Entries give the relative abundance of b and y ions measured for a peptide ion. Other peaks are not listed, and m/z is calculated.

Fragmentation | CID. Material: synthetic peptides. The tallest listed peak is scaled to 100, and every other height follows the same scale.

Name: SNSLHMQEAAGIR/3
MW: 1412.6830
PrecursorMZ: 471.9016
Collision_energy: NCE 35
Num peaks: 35
173.116 1 y3++
175.119 4 y1
202.082 25 b2
208.634 1 y4++
244.153 4 y5++
270.132 2 b5++
288.203 5 y2
289.114 5 b3
308.674 1 y6++
335.652 2 b6++
345.224 50 y3
372.704 3 y7++
399.682 11 b7++
402.198 2 b4
416.262 57 y4
438.224 8 y8++
464.203 18 b8++
487.299 31 y5
499.722 33 b9++
506.753 16 y9++
535.240 28 b10++
539.257 4 b5
563.295 23 y10++
563.751 23 b11++
606.811 100 y11++
616.341 20 y6
620.293 1 b12++
663.833 14 y12++
670.298 3 b6
744.400 1 y7
798.356 3 b7
875.440 1 y8
927.399 2 b8
998.436 1 b9
1069.473 1 b10

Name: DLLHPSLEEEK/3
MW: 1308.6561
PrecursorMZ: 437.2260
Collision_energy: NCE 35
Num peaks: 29
147.113 1 y1
203.103 1 y3++
229.118 6 b2
240.134 1 b4++
267.624 1 y4++
276.155 3 y2
324.166 1 y5++
332.177 1 b6++
342.202 1 b3
367.682 1 y6++
405.198 3 y3
416.208 16 y7++
453.240 1 b8++
479.261 4 b4
484.738 8 y8++
517.761 2 b9++
534.241 4 y4
541.280 100 y9++
576.314 1 b5
582.283 1 b10++
597.822 9 y10++
647.325 1 y5
663.346 1 b6
734.357 1 y6
776.430 1 b7
831.409 12 y7
905.473 1 b8
968.468 1 y8
1034.515 1 b9

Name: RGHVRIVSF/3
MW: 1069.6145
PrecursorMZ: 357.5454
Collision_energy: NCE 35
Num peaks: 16
166.086 20 y1
176.098 1 b3++
214.130 1 b2
225.632 1 b4++
253.118 13 y2
303.683 5 b5++
360.225 1 b6++
360.724 1 y6++
409.759 43 b7++
429.253 1 y7++
450.257 1 b4
453.275 100 b8++
457.764 1 y8++
465.271 1 y4
621.372 1 y5
720.440 1 y6

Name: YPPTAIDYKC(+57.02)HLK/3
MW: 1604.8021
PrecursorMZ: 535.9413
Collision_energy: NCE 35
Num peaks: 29
199.132 1 y3++
260.197 1 y2
261.123 7 b2
279.147 1 y4++
343.194 1 y5++
358.176 1 b3
397.256 1 y3
424.726 13 y6++
459.224 1 b4
530.261 3 b5
538.781 1 y8++
557.286 1 y4
574.300 1 y9++
605.284 1 b10++
624.824 1 y10++
643.345 1 b6
673.350 100 y11++
673.814 100 b11++
685.381 1 y5
721.877 7 y12++
730.356 1 b12++
758.372 4 b7
848.445 1 y6
921.435 1 b8
963.472 1 y7
1049.530 1 b9
1076.556 1 y8
1147.593 1 y9
1248.641 1 y10

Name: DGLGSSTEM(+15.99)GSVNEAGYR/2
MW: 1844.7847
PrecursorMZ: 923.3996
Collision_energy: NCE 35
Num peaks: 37
286.140 1 b3
338.182 7 y2
343.161 4 b4
395.204 38 y3
430.193 5 b5
466.241 35 y4
476.728 1 y9++
517.225 3 b6
550.245 2 y10++
595.283 29 y5
618.273 5 b7
665.291 1 y12++
709.326 100 y6
747.316 12 b8
752.323 10 y14++
780.833 59 y15++
808.395 30 y7
837.375 24 y16++
865.886 16 y17++
894.351 23 b9
895.427 25 y8
951.372 6 b10
952.448 80 y9
1038.404 10 b11
1099.484 58 y10
1137.473 18 b12
1228.526 33 y11
1251.516 16 b13
1329.574 35 y12
1380.558 25 b14
1416.606 32 y13
1451.595 22 b15
1503.638 6 y14
1508.617 5 b16
1560.659 5 y15
1671.680 9 b17
1673.744 1 y16

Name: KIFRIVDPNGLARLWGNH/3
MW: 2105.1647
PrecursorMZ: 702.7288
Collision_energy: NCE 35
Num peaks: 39
242.186 3 b2
257.114 2 y4++
270.120 3 y2
327.141 4 y3
379.258 1 b6++
389.255 1 b3
427.225 3 y7++
436.771 5 b7++
485.298 9 b8++
512.278 5 y9++
513.220 6 y4
542.319 2 b9++
545.356 3 b4
569.299 5 y10++
617.826 100 y11++
626.305 5 y5
627.372 7 b11++
658.440 11 b5
675.339 50 y12++
757.508 2 b6
781.415 3 y14++
782.406 5 y6
797.483 7 b14++
853.443 6 y7
859.466 1 y15++
872.535 68 b7
890.523 11 b15++
919.033 5 b16++
933.000 4 y16++
966.527 3 y8
969.588 2 b8
976.055 36 b17++
989.542 7 y17++
1023.548 2 y9
1083.631 2 b9
1137.591 4 y10
1140.652 1 b10
1234.644 2 y11
1253.736 1 b11

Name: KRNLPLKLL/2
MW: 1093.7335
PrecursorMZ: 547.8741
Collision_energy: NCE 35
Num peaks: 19
245.186 4 y2
285.203 2 b2
305.195 1 b5++
361.737 4 b6++
373.281 6 y3
399.246 1 b3
425.785 67 b7++
482.327 100 b8++
483.827 1 y8++
486.365 1 y4
512.330 10 b4
583.418 4 y5
609.383 1 b5
696.502 1 y6
722.467 20 b6
810.545 1 y7
850.562 12 b7
963.646 1 b8
966.646 1 y8